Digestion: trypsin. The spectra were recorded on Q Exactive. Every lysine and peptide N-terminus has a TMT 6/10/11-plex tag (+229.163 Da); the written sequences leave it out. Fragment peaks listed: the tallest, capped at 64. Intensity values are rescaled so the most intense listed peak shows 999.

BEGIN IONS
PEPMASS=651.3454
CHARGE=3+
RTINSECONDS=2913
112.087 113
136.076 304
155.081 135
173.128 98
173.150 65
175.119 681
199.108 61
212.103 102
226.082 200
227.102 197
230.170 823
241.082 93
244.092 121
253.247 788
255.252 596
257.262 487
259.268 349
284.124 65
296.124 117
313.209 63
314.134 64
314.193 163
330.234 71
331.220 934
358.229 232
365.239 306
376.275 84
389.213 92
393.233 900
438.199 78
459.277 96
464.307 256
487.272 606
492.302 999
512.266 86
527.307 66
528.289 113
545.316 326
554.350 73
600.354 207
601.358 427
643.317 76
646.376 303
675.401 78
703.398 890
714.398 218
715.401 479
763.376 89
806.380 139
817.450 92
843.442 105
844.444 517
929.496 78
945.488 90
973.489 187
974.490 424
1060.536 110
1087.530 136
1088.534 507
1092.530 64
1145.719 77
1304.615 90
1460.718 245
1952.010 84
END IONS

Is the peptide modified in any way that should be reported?
No, there is none to report.

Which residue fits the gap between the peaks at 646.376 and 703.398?
The gap comes to 57.022. The residue that fits is glycine (G), residue mass 57.021.

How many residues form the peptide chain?
15 residues.

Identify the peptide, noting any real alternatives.
YVPGGPESIYDVDRR
Probability correct: 0.90

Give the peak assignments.
y1 = 175.119 | y2 = 331.220 | y4 = 545.316 | y8^2+ = 512.266 | y13 = 1460.718 | b1 = 393.233 | b2 = 492.302 | b4 = 646.376 | b5 = 703.398 | b7 = 929.496 | y2-H2O = 313.209 | y2-NH3 = 314.193 | y4-H2O = 527.307 | y4-NH3 = 528.289 | y5-NH3 = 643.317 | y6-NH3 = 806.380 | a1 = 365.239 | a2 = 464.307 | a5 = 675.401 | precursor = 1952.010 | PG internal = 155.081 | PE-CO internal = 199.108 | PGG internal = 212.103 | PE internal = 227.102 | GPE internal = 284.124 | PES-H2O internal = 296.124 | PES internal = 314.134 | PGGPE internal = 438.199 | imm R-NH3 = 112.087 | imm Y = 136.076 | tag ion = 230.170